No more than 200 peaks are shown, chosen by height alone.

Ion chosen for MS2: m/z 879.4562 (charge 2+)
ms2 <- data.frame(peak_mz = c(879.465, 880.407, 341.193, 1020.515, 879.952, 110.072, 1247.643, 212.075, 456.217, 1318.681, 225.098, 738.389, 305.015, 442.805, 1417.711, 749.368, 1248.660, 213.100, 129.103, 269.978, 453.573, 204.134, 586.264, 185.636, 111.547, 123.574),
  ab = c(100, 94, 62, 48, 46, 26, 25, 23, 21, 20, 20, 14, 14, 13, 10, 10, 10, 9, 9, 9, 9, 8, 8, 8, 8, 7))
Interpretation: SKSHANIGTIGHVDHGK
Probability: 90%
Competing matches: none
Precursor mass error: +0.6 ppm; Intensity explained: 43%; Cleavages seen: 7 of 16; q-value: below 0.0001; Protein match: Elongation factor Tu (tuf, P33166); Location: 9-25; Residues whose order the peaks leave open: S1-H4, N6-I7, G8-I10, G11-V13, G16-K17
Matched peaks:
* 110.072 = immonium H
* 129.103 = y1-H2O
* 204.134 = y2
* 225.098 = int SH
* 341.193 = y3
* 456.217 = y4
* 738.389 = b7
* 749.368 = y7
* 1020.515 = y10
* 1247.643 = y12
* 1318.681 = y13
* 1417.711 = b14

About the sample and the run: The sample material stems from Bacillus subtilis subsp. subtilis str. 168. Conditions of this sample: strain: 168. Proteins were digested with trypsin. Instrument | Q Exactive.